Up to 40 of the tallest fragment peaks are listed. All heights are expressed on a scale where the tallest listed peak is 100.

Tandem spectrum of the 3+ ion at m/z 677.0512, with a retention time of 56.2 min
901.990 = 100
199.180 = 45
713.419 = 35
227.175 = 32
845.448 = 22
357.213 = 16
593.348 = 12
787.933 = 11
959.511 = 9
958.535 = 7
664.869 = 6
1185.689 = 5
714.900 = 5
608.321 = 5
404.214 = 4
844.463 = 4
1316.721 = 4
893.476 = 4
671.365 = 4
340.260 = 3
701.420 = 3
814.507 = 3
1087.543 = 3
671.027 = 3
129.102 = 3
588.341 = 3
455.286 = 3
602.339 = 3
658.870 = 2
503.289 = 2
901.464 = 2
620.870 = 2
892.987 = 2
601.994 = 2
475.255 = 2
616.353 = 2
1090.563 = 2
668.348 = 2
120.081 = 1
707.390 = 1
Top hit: LILDFVLKQDMPLVGAEK
Confidence: high
Elemental formula: C94H157N21O26S
Precursor mass error: -0.6 ppm
Precursor neutral mass: 2028.132 Da
Order not shown by the fragments: F5-V6, Q9-D10, L13-V14, G15-K18
Peak identities:
mz,ion
120.081,imm. F
129.102,y1-H2O
199.180,a2
227.175,b2
340.260,b3
357.213,y7^2
404.214,y4
455.286,b4
475.255,internal-LDFV
593.348,b10^2
608.321,y11^2
658.870,b11^2
664.869,y12^2
701.420,b6
707.390,b12^2
713.419,y7
787.933,y14^2
814.507,b7
844.463,y8
845.448,y15^2
892.987,y16-H2O^2
893.476,y16-NH3^2
901.990,y16^2
958.535,y17^2
1087.543,y10
1185.689,b10
1316.721,b11

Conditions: Sample details: run type: standard. Fragmentation = HCD. Material: synthetic peptides.